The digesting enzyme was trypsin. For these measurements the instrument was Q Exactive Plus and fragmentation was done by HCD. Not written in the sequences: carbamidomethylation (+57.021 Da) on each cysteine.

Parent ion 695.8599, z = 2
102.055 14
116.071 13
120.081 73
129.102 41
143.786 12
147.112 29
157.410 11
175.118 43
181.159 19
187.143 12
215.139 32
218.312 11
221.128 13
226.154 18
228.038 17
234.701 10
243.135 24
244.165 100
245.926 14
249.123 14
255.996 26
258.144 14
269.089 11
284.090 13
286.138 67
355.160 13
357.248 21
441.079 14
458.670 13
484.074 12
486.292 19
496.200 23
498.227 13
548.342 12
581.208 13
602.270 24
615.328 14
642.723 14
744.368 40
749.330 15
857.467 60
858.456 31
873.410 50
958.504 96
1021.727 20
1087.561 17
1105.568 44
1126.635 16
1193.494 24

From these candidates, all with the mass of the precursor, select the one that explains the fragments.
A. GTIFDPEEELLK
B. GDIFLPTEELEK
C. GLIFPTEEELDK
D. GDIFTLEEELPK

D fits best.

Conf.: 0.99
Annotated peaks: 147.112 [y1] | 244.165 [y2] | 357.248 [y3] | 486.292 [y4] | 615.328 [y5] | 744.368 [y6] | 857.467 [y7] | 958.504 [y8] | 1105.568 [y9] | 286.138 [b3] | 129.102 [y1-H2O] | 226.154 [y2-H2O] | 1087.561 [y9-H2O] | 258.144 [a3] | 187.143 [internal-TL-CO] | 215.139 [internal-TL] | 221.128 [internal-FT-CO] | 243.135 [internal-LE] | 249.123 [internal-FT] | 102.055 [imm. E] | 120.081 [imm. F]